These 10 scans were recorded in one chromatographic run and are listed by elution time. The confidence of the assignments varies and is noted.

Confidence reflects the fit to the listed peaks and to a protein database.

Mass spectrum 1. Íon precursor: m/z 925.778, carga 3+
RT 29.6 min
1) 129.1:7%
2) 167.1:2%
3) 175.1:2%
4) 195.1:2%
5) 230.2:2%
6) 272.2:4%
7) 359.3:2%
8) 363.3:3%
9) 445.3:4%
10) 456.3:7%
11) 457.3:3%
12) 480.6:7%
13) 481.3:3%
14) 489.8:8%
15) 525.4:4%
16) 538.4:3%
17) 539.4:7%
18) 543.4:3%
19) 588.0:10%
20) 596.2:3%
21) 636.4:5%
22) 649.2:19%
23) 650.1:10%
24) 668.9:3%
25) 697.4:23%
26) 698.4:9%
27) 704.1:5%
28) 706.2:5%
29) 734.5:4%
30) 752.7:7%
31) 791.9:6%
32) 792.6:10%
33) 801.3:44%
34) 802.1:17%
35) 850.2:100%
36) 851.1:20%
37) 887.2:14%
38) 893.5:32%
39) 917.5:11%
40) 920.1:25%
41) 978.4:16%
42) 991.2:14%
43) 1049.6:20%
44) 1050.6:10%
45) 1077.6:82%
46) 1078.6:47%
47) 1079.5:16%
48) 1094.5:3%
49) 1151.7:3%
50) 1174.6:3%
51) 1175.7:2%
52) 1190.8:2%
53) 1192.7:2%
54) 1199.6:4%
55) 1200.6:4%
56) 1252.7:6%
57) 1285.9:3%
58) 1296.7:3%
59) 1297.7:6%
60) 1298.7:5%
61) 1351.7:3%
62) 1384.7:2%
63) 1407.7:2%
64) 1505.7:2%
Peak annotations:
  175.1 y1
  272.2 y2
  359.3 y3
  456.3 y4
  457.3 y4+i
  489.8 b9(2+)
  525.4 y5-18
  539.4 b10(2+)
  543.4 y5
  588.0 b11(2+)
  649.2 y21-98(3+)
  668.9 y13(2+)
  697.4 y7
  698.4 y7+i
  704.1 y15-98(2+)
  792.6 b16(2+) or y16-18(2+)
  801.3 y16(2+)
  850.2 y17(2+)
  893.5 precursor-98(3+)
  920.1 precursor-18(3+)
  978.4 b9
  991.2 b20-98(2+)
  1049.6 a10
  1077.6 b10
  1078.6 b10+i
  1094.5 y11-98
  1151.7 b23-18(2+)
  1192.7 y11
  1351.7 b13-17
  1407.7 y14
Assignment: AYMRNPSSAVPPPAGSVKTS[Phospho]PGSPSPR 90% or AYMRNPSSAVPPPAGSVKT[Phospho]SPGSPSPR 10%

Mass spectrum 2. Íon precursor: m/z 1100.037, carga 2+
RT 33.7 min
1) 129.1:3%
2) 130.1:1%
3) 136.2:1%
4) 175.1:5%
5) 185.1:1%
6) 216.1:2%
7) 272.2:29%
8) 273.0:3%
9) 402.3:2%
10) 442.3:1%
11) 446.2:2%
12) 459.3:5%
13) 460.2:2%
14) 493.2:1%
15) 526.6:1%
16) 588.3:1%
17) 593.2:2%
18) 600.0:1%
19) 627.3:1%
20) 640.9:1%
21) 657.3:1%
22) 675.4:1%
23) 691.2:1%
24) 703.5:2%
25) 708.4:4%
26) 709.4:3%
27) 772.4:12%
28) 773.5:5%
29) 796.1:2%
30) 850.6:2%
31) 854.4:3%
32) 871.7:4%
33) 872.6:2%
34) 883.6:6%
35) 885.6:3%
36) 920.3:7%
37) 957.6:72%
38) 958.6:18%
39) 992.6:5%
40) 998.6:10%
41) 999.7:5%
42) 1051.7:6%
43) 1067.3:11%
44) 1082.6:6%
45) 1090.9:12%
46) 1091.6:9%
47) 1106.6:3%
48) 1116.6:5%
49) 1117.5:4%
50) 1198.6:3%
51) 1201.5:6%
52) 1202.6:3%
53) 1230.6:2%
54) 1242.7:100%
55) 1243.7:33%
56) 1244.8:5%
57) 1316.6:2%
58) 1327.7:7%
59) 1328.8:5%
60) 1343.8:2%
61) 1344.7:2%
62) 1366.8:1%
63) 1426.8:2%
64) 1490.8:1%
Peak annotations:
  129.1 y1-18
  402.3 y4
  459.3 y5
  460.2 y5+i
  588.3 y6
  675.4 y7
  708.4 b6
  772.4 y8
  773.5 y8+i
  883.6 y9-17
  1082.6 b9
  1090.9 precursor-18(2+)
  1116.6 y11
  1117.5 y11+i
  1426.8 b12
Assignment: SKTEFDFNIDTKPSEGPGTK isolated at M+1 90%

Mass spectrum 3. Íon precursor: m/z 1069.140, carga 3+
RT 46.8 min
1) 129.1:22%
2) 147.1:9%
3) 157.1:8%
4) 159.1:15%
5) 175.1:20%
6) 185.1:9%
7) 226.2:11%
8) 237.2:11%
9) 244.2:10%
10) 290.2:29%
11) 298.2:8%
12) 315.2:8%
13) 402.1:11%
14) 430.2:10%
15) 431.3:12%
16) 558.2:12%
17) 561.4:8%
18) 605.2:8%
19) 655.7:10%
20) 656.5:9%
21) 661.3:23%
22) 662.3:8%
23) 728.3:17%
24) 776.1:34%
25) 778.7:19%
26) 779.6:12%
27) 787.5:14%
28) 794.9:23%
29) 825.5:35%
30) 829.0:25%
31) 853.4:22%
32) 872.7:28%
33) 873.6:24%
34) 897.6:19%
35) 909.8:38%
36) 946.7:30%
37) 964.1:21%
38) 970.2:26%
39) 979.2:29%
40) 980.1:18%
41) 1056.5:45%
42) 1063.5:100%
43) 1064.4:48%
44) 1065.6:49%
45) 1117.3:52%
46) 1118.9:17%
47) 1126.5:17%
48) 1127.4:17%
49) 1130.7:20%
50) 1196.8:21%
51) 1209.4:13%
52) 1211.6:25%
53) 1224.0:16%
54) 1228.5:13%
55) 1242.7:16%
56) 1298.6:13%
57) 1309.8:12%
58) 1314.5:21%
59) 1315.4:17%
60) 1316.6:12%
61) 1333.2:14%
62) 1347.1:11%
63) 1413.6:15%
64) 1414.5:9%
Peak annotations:
  129.1 y1-18
  147.1 y1
  157.1 a2
  185.1 b2
  776.1 y14(2+)
  825.5 y7 or y15(2+)
  946.7 b17(2+)
  1063.5 precursor-18(3+)
  1126.5 b10
  1211.6 y11
  1314.5 y12
  1315.4 y12+i
  1413.6 y13
  1414.5 y13+i
Assignment: LADNQNKDQVTTLDVHVCD[Dehydrated]CEGTVNNCM[Oxidation]K 20% or LADNQNKDQVTTLDVHVCDCE[Dehydrated]GTVNNCM[Oxidation]K 10% or LADNQNKDQVTTLDVHVCDCEGT[Dehydrated]VNNCM[Oxidation]K 5%

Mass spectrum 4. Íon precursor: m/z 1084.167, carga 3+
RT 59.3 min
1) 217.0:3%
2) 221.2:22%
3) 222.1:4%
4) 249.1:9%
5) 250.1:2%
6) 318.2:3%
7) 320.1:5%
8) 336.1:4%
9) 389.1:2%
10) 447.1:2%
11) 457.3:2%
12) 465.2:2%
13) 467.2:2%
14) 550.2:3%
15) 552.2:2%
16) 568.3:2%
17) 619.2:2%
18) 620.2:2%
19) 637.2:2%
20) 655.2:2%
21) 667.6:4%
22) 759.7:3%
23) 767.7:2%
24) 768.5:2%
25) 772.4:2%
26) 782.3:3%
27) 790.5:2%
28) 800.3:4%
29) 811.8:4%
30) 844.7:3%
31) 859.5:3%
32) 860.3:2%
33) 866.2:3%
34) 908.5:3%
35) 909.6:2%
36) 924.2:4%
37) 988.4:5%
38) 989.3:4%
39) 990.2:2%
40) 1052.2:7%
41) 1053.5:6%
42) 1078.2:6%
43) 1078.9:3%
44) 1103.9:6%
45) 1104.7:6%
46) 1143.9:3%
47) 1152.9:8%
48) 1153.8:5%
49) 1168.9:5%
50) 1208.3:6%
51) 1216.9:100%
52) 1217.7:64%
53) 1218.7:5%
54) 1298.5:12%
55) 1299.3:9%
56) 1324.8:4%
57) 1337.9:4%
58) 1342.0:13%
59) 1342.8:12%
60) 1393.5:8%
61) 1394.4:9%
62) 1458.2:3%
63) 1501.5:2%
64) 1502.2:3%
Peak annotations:
  221.2 a2
  249.1 b2
  318.2 b3-18
  336.1 b3
  389.1 y3
  447.1 b4-18
  465.2 b4
  550.2 b5-18
  568.3 b5
  637.2 b6-18
  655.2 b6
  667.6 y11(2+)
  800.3 b7-18
  859.5 y15(2+)
  908.5 y7
  909.6 y7+i
  924.2 y16(2+)
  1216.9 y21(2+)
  1298.5 y22(2+)
  1342.0 y23(2+)
  1393.5 y24(2+)
Assignment: TFSECSYPETEEEAEALPGRDSLYRLEK isolated at M+1 20% or TFSECSYPETEEEAEALPGR[Deamidated]DSLYRLEK 10% or TFSECSYPETEEEAEALPGRDSLYR[Deamidated]LEK 5%

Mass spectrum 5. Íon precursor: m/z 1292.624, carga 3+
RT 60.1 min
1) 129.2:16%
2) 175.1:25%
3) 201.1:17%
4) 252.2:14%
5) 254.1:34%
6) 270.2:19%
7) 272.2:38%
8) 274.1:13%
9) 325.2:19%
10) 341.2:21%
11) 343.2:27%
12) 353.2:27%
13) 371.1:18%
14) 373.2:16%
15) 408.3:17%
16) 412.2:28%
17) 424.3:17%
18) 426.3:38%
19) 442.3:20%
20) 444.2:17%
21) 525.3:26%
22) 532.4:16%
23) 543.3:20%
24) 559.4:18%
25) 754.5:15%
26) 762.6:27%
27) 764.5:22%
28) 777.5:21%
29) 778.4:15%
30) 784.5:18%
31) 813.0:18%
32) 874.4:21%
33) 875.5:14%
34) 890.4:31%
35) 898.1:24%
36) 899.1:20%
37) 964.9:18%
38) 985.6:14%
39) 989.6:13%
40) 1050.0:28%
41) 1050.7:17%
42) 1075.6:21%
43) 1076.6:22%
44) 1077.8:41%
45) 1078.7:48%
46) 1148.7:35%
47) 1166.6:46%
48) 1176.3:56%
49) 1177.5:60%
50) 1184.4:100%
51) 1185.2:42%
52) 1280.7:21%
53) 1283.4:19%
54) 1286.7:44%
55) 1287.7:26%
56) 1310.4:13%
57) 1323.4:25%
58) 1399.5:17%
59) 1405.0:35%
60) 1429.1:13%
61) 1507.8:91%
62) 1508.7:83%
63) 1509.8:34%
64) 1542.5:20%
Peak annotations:
  175.1 y1
  252.2 y4(2+)
  274.1 b2
  373.2 b3
  762.6 y13(2+)
  813.0 y14(2+)
  985.6 y8
  1050.0 y18(2+)
  1076.6 b19(2+)
  1176.3 b21(2+)
  1280.7 b23-18(2+) or y11-17
  1286.7 precursor-18(3+)
Assignment: SWVNQMESQTGEASKLPYDVTPEQALSHEEVKTR isolated at M+1 90%

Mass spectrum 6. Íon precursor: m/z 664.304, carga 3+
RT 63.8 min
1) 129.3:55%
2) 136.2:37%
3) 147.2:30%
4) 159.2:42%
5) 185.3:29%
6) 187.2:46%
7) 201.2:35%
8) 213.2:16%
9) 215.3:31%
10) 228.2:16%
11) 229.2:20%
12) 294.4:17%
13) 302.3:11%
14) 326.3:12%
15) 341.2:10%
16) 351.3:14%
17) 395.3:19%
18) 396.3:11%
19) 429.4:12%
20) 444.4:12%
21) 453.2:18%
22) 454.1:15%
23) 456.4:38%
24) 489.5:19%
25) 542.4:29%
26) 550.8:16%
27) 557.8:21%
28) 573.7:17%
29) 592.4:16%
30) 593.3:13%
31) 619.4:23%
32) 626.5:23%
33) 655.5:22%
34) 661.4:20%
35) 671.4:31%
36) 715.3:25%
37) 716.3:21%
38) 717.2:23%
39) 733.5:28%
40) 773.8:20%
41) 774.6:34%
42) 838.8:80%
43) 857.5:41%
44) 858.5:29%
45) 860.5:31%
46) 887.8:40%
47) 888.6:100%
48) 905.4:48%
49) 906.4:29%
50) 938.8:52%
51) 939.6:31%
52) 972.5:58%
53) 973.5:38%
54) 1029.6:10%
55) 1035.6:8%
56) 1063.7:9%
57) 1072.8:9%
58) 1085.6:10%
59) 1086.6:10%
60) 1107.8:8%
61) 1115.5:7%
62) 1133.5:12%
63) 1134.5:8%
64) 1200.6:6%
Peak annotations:
  129.3 a2 or y1-18
  147.2 y1
  159.2 imm. W
  294.4 y2
  395.3 y3
  429.4 y6(2+)
  444.4 b9-18(2+)
  453.2 b9(2+) or b5-18
  542.4 y4
  671.4 y5
  857.5 y6
  858.5 y6+i
  905.4 b9
  906.4 b9+i
  972.5 y7
  973.5 y7+i
  1085.6 y8
  1115.5 b11-18
  1133.5 b11
  1134.5 b11+i
  1200.6 y9
Assignment: VGKEGCESDIDWEFTFK isolated at M+1 99%

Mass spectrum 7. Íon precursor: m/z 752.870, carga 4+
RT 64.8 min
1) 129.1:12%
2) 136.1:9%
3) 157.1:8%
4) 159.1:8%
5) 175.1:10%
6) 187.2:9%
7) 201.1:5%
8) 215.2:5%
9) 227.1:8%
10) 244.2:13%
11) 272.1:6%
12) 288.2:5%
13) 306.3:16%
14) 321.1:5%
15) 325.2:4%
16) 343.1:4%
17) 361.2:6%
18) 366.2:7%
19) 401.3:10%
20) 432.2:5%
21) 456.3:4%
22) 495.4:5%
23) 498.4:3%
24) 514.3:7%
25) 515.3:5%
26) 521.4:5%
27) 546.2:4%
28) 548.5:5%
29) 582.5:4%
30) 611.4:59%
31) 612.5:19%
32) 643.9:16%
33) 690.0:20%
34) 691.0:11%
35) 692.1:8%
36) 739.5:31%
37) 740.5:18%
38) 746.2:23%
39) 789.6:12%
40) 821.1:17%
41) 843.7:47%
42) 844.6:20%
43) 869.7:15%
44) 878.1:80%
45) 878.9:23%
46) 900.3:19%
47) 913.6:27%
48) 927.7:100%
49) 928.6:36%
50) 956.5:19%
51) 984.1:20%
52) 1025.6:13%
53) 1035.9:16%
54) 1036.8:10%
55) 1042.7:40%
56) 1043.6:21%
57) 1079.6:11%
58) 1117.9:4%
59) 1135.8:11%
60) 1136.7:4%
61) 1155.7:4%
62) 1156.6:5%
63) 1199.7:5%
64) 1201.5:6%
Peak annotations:
  157.1 y1-18
  175.1 y1
  201.1 y3(2+)
  288.2 y2
  306.3 y5(2+)
  343.1 a4
  401.3 y3
  514.3 y4
  611.4 y5
  612.5 y5+i
  739.5 y6
  740.5 y6+i
  821.1 b15(2+)
  878.1 b16(2+)
  927.7 b17(2+)
  956.5 b9-18
  984.1 b18(2+)
  1025.6 b19-18(2+) or y9-17
  1042.7 y9
  1043.6 y9+i
  1135.8 b21(2+)
  1155.7 y10
  1199.7 b22(2+)
  1201.5 b11
Assignment: CLD[Dehydrated]GQPM[Oxidation]KCNLHMNGNVITSDQPILLR 25% or CLD[Dehydrated]GQPMKCNLHM[Oxidation]NGNVITSDQPILLR 10%

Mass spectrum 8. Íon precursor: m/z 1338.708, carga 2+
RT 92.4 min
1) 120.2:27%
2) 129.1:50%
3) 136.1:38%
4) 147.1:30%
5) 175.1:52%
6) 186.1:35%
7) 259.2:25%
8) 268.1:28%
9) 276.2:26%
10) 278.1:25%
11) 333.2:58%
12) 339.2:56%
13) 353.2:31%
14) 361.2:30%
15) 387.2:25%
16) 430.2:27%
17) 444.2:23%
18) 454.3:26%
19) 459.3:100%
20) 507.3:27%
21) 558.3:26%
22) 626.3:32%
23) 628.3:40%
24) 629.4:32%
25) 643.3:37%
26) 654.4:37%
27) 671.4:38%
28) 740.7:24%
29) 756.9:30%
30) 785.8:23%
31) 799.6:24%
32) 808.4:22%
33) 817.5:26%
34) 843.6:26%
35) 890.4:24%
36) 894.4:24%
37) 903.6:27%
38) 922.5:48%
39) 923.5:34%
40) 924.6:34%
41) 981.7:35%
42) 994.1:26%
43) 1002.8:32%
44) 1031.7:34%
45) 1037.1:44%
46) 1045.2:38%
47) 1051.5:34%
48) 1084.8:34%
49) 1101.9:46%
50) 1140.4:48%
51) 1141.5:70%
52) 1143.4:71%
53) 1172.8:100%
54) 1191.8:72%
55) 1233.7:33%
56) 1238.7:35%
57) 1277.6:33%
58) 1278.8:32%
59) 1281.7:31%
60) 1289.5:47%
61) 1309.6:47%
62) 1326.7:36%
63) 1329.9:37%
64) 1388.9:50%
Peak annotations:
  120.2 imm. F
  129.1 y1-18
  147.1 y1
  186.1 b2
  333.2 b3
  430.2 b4
  459.3 y4
  643.3 a7
  654.4 b7-17
  671.4 b7
  817.5 y7-18
  922.5 y8
  923.5 y8+i
  994.1 y19-18(2+)
  1051.5 b11
Assignment: NAFPLGAPALVTSQATTLSTFQPTNK isolated at M+1 65% or NAFPLGAPALVTSQATTLSTFQ[Deamidated]PTNK 20%

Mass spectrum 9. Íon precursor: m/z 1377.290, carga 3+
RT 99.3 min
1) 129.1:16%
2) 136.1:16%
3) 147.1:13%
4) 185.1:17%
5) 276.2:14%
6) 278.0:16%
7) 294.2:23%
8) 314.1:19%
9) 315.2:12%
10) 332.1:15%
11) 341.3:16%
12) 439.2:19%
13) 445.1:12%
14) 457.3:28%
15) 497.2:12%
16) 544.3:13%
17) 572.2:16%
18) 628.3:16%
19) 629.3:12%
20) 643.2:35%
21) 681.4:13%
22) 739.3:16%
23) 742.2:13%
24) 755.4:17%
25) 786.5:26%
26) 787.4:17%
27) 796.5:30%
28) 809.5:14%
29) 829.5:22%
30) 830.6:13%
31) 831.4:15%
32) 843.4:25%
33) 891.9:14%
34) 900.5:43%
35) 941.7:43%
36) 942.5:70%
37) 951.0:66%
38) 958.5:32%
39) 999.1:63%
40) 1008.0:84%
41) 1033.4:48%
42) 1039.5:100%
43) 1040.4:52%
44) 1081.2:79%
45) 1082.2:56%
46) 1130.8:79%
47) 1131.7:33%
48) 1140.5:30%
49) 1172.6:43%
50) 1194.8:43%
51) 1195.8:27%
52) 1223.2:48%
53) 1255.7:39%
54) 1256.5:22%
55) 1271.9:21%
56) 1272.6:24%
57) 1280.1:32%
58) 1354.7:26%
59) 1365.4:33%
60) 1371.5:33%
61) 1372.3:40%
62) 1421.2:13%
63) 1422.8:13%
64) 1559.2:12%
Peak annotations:
  129.1 y1-18
  136.1 imm. Y
  147.1 y1
  276.2 y2-18
  294.2 y2
  341.3 b6(2+)
  439.2 y3-18
  457.3 y3
  544.3 b5
  572.2 y4
  628.3 b11(2+)
  643.2 y5
  681.4 b6
  742.2 y6
  786.5 b14(2+) or y14(2+)
  796.5 b7
  829.5 y7
  830.6 y7+i
  958.5 y8
  999.1 b18-18(2+)
  1008.0 b18(2+)
  1081.2 b19(2+)
  1130.8 b20(2+)
  1140.5 b10
  1172.6 y10
  1194.8 b21(2+)
  1223.2 y22(2+)
  1255.7 b11
  1256.5 b11+i
  1280.1 b23(2+) or y23(2+)
  1371.5 precursor-18(3+)
  1421.2 b26-18(2+)
Assignment: DQGSRHDSEQDNSDNN[Deamidated]TIFVQGLGENVTIESVADYFK 35% or DQGSRHDSEQDNSDN[Deamidated]NTIFVQGLGENVTIESVADYFK 30% or DQGSRHDSEQDN[Deamidated]SDNNTIFVQGLGENVTIESVADYFK 10%

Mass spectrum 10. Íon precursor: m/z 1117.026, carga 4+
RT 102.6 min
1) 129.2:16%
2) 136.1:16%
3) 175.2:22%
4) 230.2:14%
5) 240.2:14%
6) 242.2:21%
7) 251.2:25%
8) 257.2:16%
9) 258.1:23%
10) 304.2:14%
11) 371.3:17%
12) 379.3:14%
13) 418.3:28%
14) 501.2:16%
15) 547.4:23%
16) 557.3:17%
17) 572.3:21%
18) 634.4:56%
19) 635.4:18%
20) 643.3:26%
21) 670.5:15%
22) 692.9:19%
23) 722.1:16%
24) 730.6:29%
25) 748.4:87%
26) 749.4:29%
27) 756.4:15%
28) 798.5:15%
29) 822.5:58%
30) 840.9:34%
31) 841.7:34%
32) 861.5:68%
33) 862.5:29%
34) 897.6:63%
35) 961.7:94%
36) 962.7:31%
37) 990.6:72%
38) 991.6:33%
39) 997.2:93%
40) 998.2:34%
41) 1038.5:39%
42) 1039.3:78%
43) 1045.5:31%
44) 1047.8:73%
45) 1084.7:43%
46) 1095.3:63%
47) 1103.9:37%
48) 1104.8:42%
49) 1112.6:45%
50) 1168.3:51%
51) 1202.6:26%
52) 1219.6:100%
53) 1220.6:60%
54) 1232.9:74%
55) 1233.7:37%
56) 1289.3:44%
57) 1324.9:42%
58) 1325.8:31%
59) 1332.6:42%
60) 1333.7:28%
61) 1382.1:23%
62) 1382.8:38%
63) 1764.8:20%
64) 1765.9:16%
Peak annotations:
  175.2 y1
  251.2 b2
  304.2 y2
  379.3 b3
  418.3 y3
  547.4 y4
  634.4 y5
  635.4 y5+i
  748.4 y6
  749.4 y6+i
  822.5 b21(3+)
  840.9 b14(2+)
  861.5 y7
  862.5 y7+i
  897.6 b15(2+)
  961.7 b16(2+)
  990.6 y8
  991.6 y8+i
  997.2 b17(2+)
  1047.8 b18(2+)
  1095.3 b19-18(2+)
  1103.9 b19(2+)
  1112.6 precursor-18(4+)
  1168.3 b20(2+)
  1202.6 y10-17
  1219.6 y10
  1220.6 y10+i
  1232.9 b21(2+)
  1289.3 b22(2+)
  1324.9 b23(2+)
  1332.6 y11
  1333.7 y11+i
  1382.1 b24(2+)
Assignment: IHQMEENQHSTSEELQATLQELADLQQITQELNSENER isolated at M+1 40% or IHQMEENQHSTSEELQATLQELADLQ[Deamidated]QITQELNSENER 10% or IHQMEENQHSTSEELQATLQ[Deamidated]ELADLQQITQELNSENER 5% or IHQMEENQHSTSEELQ[Deamidated]ATLQELADLQQITQELNSENER 5%

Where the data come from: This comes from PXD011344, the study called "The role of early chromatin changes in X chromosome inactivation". Species of origin: Mus musculus. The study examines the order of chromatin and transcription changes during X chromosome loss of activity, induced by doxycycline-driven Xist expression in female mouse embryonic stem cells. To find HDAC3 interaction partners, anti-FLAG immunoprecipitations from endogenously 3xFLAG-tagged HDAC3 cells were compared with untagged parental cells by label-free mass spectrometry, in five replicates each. Recorded for this sample: strain: TX1072 female embryonic stem cell line or derived clone; material: embryonic stem cell nuclear extract; extract: anti-FLAG immunoprecipitation, on-bead digest. Digest: trypsin. Instrument and fragmentation method: Orbitrap Fusion, HCD. Fragment m/z values are accurate only to about 0.5.